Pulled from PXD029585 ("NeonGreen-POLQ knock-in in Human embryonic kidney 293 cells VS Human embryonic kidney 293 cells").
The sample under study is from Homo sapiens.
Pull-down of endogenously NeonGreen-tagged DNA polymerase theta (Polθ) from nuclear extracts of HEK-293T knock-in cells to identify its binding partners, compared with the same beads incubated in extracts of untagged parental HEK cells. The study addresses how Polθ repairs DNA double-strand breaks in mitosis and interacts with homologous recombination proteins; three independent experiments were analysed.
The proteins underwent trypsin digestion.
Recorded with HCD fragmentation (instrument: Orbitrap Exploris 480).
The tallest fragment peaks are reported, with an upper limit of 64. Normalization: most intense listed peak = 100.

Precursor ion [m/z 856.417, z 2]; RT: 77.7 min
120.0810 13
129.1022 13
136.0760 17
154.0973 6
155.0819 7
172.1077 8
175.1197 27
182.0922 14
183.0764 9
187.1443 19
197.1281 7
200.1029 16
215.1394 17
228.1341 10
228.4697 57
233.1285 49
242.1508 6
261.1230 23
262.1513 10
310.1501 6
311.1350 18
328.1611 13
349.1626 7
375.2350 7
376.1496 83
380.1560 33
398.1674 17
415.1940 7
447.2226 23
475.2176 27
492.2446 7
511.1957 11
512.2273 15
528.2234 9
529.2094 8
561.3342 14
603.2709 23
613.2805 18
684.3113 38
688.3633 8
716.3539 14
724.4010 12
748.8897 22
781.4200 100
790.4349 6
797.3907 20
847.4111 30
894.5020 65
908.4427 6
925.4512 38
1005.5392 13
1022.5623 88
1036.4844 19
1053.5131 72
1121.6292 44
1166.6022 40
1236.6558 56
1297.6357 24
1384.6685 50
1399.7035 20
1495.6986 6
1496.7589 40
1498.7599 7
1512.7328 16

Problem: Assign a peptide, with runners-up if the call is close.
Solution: QAQSMIQQLATYCAR, 0.99

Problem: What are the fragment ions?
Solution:
- 136.0760: Y immonium
- 172.1077: a2
- 175.1197: y1
- 182.0922: b2-H2O
- 183.0764: b2-NH3
- 200.1029: b2
- 310.1501: b3-H2O
- 311.1350: b3-NH3
- 328.1611: b3
- 349.1626: y3
- 398.1674: b4-NH3
- 415.1940: b4
- 512.2273: y4
- 528.2234: b5-H2O
- 529.2094: b5-NH3
- 613.2805: y5
- 684.3113: y6
- 797.3907: y7
- 847.4111: prec-H2O++
- 908.4427: y8-NH3
- 925.4512: y8
- 1036.4844: y9-NH3
- 1053.5131: y9
- 1166.6022: y10
- 1297.6357: y11
- 1384.6685: y12
- 1495.6986: y13-NH3
- 1512.7328: y13
Apparently also in the isolation window: ITPYDVQLGYSVLSR [z=2] - b2 215.1394, y2 262.1513, y3 375.2350, y5 561.3342, y6 724.4010, y7 781.4200, y8 894.5020, y9 1022.5623, y10 1121.6292, y11 1236.6558